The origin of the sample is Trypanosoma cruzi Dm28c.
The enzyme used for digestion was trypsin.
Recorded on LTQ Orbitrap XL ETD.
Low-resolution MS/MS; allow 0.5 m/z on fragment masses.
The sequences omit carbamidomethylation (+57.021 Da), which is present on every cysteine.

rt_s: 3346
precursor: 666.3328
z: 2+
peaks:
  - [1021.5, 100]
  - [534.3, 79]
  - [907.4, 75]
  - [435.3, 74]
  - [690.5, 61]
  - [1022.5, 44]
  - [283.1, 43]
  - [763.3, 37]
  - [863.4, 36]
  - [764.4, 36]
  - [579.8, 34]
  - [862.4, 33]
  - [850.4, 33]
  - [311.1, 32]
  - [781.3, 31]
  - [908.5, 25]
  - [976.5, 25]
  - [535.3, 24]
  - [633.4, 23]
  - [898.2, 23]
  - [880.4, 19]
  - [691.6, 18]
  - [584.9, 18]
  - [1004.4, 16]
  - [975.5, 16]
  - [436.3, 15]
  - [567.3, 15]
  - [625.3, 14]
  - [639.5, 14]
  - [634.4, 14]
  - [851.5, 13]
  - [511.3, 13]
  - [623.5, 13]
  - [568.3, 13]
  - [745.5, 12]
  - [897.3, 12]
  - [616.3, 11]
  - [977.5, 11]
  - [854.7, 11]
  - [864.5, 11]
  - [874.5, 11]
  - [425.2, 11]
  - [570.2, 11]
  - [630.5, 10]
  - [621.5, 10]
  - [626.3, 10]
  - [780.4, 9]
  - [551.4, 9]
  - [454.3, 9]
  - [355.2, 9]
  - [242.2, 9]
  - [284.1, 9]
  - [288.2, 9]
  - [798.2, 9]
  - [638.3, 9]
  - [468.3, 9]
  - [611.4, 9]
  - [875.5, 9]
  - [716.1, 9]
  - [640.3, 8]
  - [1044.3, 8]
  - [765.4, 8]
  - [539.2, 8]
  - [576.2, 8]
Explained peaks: [(283.1, "a2"), (288.2, "y2"), (311.1, "b2"), (425.2, "b3"), (435.3, "y3"), (436.3, "y3 iso1"), (454.3, "y8++ or a4"), (511.3, "y9++"), (534.3, "y4"), (535.3, "y4 iso1"), (584.9, "y10++"), (616.3, "y5-NH3"), (633.4, "y5"), (690.5, "y6"), (691.6, "y6 iso1"), (781.3, "b7-NH3"), (850.4, "y7"), (851.5, "y7 iso1"), (880.4, "b8-NH3"), (897.3, "b8"), (907.4, "y8"), (908.5, "y8 iso1"), (1004.4, "y9-NH3"), (1021.5, "y9"), (1022.5, "y9 iso1")]
Likeliest peptide: YFNGCGVVFLR, high, 99%
Modified residues: only the fixed ones; Chemical formula: C62H90N16O15S; Precursor mass error: +1.4 ppm; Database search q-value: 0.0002; Protein match: Calpain cysteine peptidase (TCDM_09422, V5BA05); Protein positions: 505-515